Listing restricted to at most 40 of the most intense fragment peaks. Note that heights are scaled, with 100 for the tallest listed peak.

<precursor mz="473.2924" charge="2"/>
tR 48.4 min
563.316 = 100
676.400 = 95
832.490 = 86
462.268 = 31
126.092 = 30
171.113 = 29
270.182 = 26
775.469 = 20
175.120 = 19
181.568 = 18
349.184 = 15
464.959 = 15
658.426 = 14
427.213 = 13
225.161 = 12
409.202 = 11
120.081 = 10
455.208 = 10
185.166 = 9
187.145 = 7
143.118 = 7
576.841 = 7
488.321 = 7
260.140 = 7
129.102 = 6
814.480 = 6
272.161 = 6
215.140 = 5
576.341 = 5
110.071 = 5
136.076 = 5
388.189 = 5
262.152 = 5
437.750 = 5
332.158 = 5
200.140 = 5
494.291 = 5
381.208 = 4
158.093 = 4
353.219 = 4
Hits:
  IGVLTLSSR [99%]
Mass error: +5.0 ppm; Matched intensity: 68%; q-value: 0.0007; Protein: DNA repair and recombination protein RDH54 (RDH54, P38086)
Peak identities:
ion	m/z
a2	143.12
y1-NH3	158.09
b2	171.11
y1	175.12
internal LT-CO	187.15
internal LT	215.14
y2	262.15
b3	270.18
y3-NH3	332.16
y3	349.18
y4	462.27
y5	563.32
y6	676.40
y7	775.47
y8-H2O	814.48
y8	832.49

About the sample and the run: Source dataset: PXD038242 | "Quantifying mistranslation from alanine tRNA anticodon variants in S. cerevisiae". Species: Saccharomyces cerevisiae. Digestion protease: trypsin. Mass spectrometer Orbitrap Eclipse, fragmentation HCD.